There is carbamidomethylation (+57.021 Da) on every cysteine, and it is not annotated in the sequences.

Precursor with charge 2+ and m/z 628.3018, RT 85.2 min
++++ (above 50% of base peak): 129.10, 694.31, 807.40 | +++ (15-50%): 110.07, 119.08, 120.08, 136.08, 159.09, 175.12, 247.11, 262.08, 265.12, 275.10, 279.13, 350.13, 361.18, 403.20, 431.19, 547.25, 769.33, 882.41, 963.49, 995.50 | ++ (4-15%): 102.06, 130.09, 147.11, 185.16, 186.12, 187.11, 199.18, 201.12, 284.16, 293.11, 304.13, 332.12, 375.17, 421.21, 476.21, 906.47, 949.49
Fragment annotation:
807.40 y(7)+
694.31 y(6)+
361.18 y(3)+
265.12 a(2)+
963.49 y(9)+
136.08 imm Y
275.10 b(2)-H2O+
547.25 y(5)+
175.12 y(1)+
120.08 imm F
350.13 b(3)+
431.19 b(4)-H2O+
476.21 y(4)+
102.06 a(1)+
293.11 b(2)+
906.47 y(8)+
332.12 b(3)-H2O+
Peptide candidates:
#1 EYGVIFAN(deam)GER, 99%
Formula: C56H82N14O19; Calculated monoisotopic mass: 1254.5881 Da; Share of listed intensity explained: 59%; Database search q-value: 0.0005; Source protein: Cytochrome P450 2B10 (Cyp2b10, P12791); Location: 110-120; Species: Mus musculus; Neutral mass: 1254.589 Da; Residues whose order the peaks leave open: E1-Y2, G9-E10

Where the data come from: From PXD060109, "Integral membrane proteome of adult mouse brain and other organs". Species sampled: Mus musculus. Conditions of this sample: genotype: wild type; material: lung; extract: integral membrane fraction (carbonate-extracted); time: adult. The sample was digested using trypsin.